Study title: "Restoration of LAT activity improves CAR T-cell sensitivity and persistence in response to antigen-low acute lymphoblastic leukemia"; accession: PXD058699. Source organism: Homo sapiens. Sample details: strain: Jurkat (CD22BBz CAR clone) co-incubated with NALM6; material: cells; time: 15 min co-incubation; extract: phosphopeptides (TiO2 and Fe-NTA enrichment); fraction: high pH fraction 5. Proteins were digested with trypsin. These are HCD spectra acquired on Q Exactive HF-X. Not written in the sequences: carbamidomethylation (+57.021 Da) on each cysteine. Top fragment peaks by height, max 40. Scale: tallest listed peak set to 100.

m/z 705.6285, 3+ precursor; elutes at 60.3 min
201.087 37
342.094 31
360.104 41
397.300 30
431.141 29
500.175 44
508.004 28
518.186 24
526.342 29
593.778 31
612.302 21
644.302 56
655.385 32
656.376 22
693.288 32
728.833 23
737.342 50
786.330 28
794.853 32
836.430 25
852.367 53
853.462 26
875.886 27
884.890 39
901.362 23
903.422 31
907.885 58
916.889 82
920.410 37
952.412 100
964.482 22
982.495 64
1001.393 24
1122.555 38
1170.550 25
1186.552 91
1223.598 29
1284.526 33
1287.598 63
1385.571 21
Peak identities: 397.300 [y3], 526.342 [y4], 655.385 [y5], 1284.526 [y10], 1385.571 [y11], 693.288 [y11^2], 786.330 [y12^2], 901.362 [y14^2], 1001.393 [y16^2], 982.495 [y8-H3PO4], 1186.552 [y10-H3PO4], 593.778 [y10-H3PO4^2], 1287.598 [y11-H3PO4], 644.302 [y11-H3PO4^2], 737.342 [y12-H3PO4^2], 794.853 [y13-H3PO4^2], 852.367 [y14-H3PO4^2], 916.889 [y15-H3PO4^2], 952.412 [y16-H3PO4^2], 201.087 [AE internal], 342.094 [EDD-H2O internal], 360.104 [EDD internal], 431.141 [AEDD internal], 518.186 [DDWT internal]
Possible peptides:
1. LAEDDWTGM(ox)ES(ph)EEENK(+4)K(+4) | confident
Mods: oxidation on M9, phosphorylation on S11, a SILAC label on K16 and a SILAC label on K17
Chemical formula: C83H120[2H]8N21O39PS
Error: -0.1 ppm
Intensity explained: 68%
Backbone bonds with an ion: 8 of 16
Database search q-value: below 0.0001
Protein match: Snurportin-1 (SNUPN, O95149)